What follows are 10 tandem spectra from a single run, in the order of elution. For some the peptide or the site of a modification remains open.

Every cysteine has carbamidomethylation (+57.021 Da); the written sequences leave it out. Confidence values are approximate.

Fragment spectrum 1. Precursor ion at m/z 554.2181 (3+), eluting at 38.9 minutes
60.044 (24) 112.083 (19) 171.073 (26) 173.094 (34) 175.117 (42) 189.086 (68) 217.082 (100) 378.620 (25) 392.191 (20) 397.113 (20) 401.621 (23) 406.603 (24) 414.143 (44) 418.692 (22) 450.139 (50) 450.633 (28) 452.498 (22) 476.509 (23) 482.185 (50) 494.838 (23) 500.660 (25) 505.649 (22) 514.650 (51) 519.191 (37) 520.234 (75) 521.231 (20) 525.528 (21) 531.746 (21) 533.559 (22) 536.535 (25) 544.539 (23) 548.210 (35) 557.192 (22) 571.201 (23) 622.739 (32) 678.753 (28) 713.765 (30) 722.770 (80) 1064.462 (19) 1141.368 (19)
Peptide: unassigned
Measured neutral mass: 1659.632 Da

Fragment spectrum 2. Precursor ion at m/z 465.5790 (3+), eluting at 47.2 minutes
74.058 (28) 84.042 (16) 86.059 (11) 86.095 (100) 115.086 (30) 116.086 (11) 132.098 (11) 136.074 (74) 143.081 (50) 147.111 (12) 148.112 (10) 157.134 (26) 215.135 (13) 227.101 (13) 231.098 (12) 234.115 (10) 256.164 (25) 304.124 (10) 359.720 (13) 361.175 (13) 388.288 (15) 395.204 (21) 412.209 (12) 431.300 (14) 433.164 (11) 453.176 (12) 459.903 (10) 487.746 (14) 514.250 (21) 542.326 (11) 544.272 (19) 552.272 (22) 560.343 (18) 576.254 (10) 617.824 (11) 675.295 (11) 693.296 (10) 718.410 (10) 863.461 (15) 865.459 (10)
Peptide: AAIEEYGTELK(+43.01)K - more likely than not; AAIEEYGTELKK(+43.01) - less likely
The doubt is over which residue is modified.
From protein: ABC transporter substrate-binding protein (oppA, I3R270); Measured neutral mass: 1393.715 Da
Interpreted peaks, assuming the first:
147.111 y(1) +K
431.300 y(3) +LK(+43.01)
560.343 y(4) +E
718.410 y(6) +GT
143.081 b(2) +AA
256.164 b(3) +I
514.250 b(5) +EE
542.326 y(4)-18
863.461 y(7)-18
617.824 y(10)-18^2
115.086 a(2)
459.903 parent-17^3
231.098 int. TE
86.095 immonium L/I
136.074 immonium Y

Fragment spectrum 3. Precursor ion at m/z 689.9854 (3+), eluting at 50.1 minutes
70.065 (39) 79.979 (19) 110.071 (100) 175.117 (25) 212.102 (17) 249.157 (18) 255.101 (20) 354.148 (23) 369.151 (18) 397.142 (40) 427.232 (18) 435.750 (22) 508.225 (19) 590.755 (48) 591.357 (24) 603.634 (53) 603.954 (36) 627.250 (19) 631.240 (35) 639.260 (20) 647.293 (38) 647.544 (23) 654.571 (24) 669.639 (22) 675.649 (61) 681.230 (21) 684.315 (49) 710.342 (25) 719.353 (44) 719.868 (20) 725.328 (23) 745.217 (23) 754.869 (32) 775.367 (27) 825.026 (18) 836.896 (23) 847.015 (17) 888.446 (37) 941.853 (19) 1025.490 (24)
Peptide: (+43.01)-SEHYAPVSEHLDDVEAAR - less likely
Measured neutral mass: 2066.934 Da
Interpreted peaks:
175.117 y(1) +R
775.367 y(7)
888.446 y(8) +L
1025.490 y(9) +H
719.353 y(13)^2
754.869 y(14)^2 +A
397.142 b(3) +(+43.01)-SEH
631.240 b(5) +YA
590.755 b(10)^2
647.293 b(11)^2 +L
710.342 y(13)-18^2
369.151 a(3)
684.315 parent-17^3
70.065 immonium P
110.071 immonium H

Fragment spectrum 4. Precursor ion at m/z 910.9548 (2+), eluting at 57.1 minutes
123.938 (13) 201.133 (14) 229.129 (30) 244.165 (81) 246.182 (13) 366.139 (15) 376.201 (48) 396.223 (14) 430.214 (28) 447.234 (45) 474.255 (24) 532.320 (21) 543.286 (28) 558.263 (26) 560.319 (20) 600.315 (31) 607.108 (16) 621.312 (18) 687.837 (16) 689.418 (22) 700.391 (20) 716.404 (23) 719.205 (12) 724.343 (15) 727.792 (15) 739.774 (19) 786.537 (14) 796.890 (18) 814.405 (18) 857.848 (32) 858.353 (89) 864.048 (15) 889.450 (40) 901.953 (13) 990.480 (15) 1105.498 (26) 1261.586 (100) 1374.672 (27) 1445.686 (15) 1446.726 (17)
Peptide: GK(+43.01)FAIGVDSDQSVTEPK - highly likely; (+43.01)-GKFAIGVDSDQSVTEPK - less likely
The doubt is over which residue is modified.
Share of listed intensity explained: 56%; Bonds covered: 8 of 16; From protein: ABC transporter (HFX_1477, I3R4M5); Measured neutral mass: 1819.895 Da; Order taken from the database: G1-K2, G6-V7, S9-V13, T14-E15, P16-K17
Interpreted peaks, assuming the first:
244.165 y(2) +PK
474.255 y(4) +TE
990.480 y(9)
1105.498 y(10) +D
1261.586 y(12) +GV
1374.672 y(13) +I
687.837 y(13)^2
796.890 y(15)^2 +FA
229.129 b(2) +GK(+43.01)
376.201 b(3) +F
447.234 b(4) +A
560.319 b(5) +I
716.404 b(7) +GV
543.286 b(5)-17
600.315 b(6)-17
814.405 b(8)-17
201.133 a(2)
532.320 a(5)
901.953 parent-18^2

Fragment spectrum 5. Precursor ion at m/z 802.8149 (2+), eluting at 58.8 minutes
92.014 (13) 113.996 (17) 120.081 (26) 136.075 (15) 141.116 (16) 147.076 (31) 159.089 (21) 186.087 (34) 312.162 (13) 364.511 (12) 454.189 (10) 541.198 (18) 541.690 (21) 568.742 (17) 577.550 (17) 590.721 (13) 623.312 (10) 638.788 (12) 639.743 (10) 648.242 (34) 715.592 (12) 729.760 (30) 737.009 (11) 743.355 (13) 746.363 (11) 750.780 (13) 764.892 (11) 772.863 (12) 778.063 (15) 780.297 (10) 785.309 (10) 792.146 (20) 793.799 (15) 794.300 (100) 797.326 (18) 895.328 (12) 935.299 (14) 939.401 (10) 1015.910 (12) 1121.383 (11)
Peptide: NAWIGEGEGEVDYQ with a calcium ion in place of two protons (+37.947 Da); the site is not settled - about even
Measured neutral mass: 1603.615 Da
Interpreted peaks:
147.076 y(1) +Q
186.087 b(2) +NA
895.328 b(8)
793.799 parent-18^2
794.300 parent-17^2
136.075 immonium Y
159.089 immonium W

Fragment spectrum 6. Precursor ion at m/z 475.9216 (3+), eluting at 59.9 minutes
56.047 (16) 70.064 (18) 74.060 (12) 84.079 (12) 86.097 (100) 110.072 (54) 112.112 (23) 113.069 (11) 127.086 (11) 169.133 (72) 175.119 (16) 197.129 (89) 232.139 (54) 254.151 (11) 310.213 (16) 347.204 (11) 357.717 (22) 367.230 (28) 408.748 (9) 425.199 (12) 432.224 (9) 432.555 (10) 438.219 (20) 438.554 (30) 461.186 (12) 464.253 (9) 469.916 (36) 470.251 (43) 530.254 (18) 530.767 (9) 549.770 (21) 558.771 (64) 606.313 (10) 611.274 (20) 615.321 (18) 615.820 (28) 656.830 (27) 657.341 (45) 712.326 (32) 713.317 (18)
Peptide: (+26.02)-LGLGPLHTTYDGR - more likely than not
Measured neutral mass: 1424.743 Da
Interpreted peaks:
175.119 y(1) +R
232.139 y(2) +G
611.274 y(5) +TYD
712.326 y(6) +T
425.199 y(7)^2 +H
530.254 y(9)^2 +PL
558.771 y(10)^2 +G
615.321 y(11)^2 +L
197.129 b(2) +(+26.02)-LG
310.213 b(3) +L
367.230 b(4) +G
357.717 b(7)^2 +PLH
549.770 y(10)-18^2
606.313 y(11)-18^2
112.112 a(1)
169.133 a(2)
469.916 parent-18^3
470.251 parent-17^3
70.064 immonium P
74.060 immonium T
86.097 immonium L/I
110.072 immonium H

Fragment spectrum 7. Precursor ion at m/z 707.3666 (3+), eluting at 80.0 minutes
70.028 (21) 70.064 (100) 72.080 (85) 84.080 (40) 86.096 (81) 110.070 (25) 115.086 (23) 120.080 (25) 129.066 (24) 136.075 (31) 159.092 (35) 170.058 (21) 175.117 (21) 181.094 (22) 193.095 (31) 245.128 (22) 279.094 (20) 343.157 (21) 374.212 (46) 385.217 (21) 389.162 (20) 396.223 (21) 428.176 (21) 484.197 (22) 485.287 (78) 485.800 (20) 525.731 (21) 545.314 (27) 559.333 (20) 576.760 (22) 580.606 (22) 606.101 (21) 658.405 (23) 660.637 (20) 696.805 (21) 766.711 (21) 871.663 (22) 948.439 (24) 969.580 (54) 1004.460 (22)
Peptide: ESATGYEQTLAPTLLK(+43.01)AAGR - about even
Measured neutral mass: 2119.078 Da
Interpreted peaks:
175.117 y(1) +R
374.212 y(4) +AAG
545.314 y(5) +K(+43.01)
658.405 y(6) +L
969.580 y(9) +PTL
485.287 y(9)^2
389.162 b(4)
428.176 b(5)-18
129.066 int. AG
70.064 immonium P
86.096 immonium L/I
136.075 immonium Y

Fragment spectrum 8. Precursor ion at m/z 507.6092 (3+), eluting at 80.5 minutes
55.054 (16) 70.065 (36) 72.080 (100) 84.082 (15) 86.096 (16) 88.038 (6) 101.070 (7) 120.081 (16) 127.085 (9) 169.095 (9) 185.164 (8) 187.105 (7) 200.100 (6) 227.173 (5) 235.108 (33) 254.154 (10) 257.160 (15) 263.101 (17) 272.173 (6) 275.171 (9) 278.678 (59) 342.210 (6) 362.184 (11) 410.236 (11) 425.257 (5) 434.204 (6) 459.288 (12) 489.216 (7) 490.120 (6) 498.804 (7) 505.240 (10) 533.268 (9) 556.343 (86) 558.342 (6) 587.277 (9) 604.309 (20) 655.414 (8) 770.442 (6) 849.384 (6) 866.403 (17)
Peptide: DFVK(+43.01)AFDVPAIQK - highly likely
Share of listed intensity explained: 81%; Bonds covered: 8 of 12; From protein: Nitrous-oxide reductase (nosZ, I3R9L6); Measured neutral mass: 1519.806 Da; Order taken from the database: D1-F2, V3-K4, A10-I11, Q12-K13
Interpreted peaks:
275.171 y(2) +QK
459.288 y(4) +AI
556.343 y(5) +P
278.678 y(5)^2
655.414 y(6) +V
770.442 y(7) +D
263.101 b(2) +DF
533.268 b(4) +VK(+43.01)
604.309 b(5) +A
866.403 b(7) +FD
257.160 y(2)-18
587.277 b(5)-17
849.384 b(7)-17
88.038 a(1)
235.108 a(2)
169.095 int. PA
410.236 int. PAIQ
505.240 int. K(+43.01)AFD
70.065 immonium P
72.080 immonium V
84.082 immonium K-17
86.096 immonium L/I
101.070 immonium Q
120.081 immonium F

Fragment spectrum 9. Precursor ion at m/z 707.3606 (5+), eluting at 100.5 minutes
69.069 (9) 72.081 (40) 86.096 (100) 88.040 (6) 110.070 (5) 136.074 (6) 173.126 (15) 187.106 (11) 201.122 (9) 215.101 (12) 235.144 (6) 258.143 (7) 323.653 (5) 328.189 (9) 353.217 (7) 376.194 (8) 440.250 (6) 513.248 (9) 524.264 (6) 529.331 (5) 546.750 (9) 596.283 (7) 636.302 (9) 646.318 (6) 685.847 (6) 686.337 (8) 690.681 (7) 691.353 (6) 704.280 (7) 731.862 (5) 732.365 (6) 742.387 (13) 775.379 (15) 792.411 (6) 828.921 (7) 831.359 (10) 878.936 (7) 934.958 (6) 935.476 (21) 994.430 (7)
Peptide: VDIVSPHADHAIDLVGDNISGLTVVYDAMHGSGR at M+2 - highly likely
Share of listed intensity explained: 61%; Bonds covered: 11 of 33; From protein: Phosphoglucomutase (pmm, I3R131); Measured neutral mass: 3531.767 Da (M+2 peak); Order taken from the database: V1-D2, V4-D13, V15-N18, G21-T23, V25-M29, G31-R34
Interpreted peaks:
376.194 y(4)
513.248 y(5) +H
546.750 y(10)^2
596.283 y(11)^2 +V
731.862 y(14)^2 +GLT
775.379 y(15)^2 +S
215.101 b(2) +VD
328.189 b(3) +I
685.847 b(13)^2
742.387 b(14)^2 +L
934.958 b(18)^2
187.106 a(2)
72.081 immonium V
86.096 immonium L/I
88.040 immonium D
110.070 immonium H
136.074 immonium Y
732.365 y(14)^2 isotope

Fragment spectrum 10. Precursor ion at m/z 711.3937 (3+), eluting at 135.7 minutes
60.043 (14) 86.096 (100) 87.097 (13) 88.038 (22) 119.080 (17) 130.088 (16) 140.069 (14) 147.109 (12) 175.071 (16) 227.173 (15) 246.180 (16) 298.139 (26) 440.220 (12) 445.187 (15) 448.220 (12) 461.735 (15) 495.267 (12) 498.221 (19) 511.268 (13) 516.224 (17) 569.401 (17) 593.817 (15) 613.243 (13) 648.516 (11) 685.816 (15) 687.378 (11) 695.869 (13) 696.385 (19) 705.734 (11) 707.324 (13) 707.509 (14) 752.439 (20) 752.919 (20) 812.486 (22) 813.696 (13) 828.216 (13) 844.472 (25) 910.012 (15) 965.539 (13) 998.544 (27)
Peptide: DSLEAILGTLVDAGADPLLVK plus a sodium ion in place of a proton (+21.982 Da), site not determined - about even
Measured neutral mass: 2131.159 Da
Interpreted peaks:
147.109 y(1) +K
246.180 y(2) +V
569.401 y(5) +PLL
812.486 y(8) +GAD
695.869 y(14)^2
844.472 y(17)^2 +AIL
965.539 y(19)^2 +LE
445.187 b(4)
516.224 b(5) +A
130.088 y(1)-17
687.378 y(14)-17^2
298.139 b(3)-18
498.221 b(5)-18
88.038 a(1)
175.071 a(2)
227.173 int. IL
60.043 immonium S
86.096 immonium L/I

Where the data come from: Species: Haloferax mediterranei ATCC 33500. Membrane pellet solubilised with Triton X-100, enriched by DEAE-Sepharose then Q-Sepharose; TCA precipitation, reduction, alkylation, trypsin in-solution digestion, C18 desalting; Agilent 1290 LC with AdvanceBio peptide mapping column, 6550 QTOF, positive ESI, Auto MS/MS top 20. Conditions of this sample: strain: R-4 (ATCC 33500); material: membrane fraction (detergent micelles); genotype: wild type; treatment: anaerobic with 50 mM nitrate (denitrifying); time: 6 days anaerobic incubation; medium: 20% salt water with 0.5% yeast extract; extract: Triton X-100 solubilised membrane proteins; method: reversed-phase peptide LC, positive ESI QTOF, Auto MS/MS. For digestion, trypsin was used. Fragmentation was done with CID.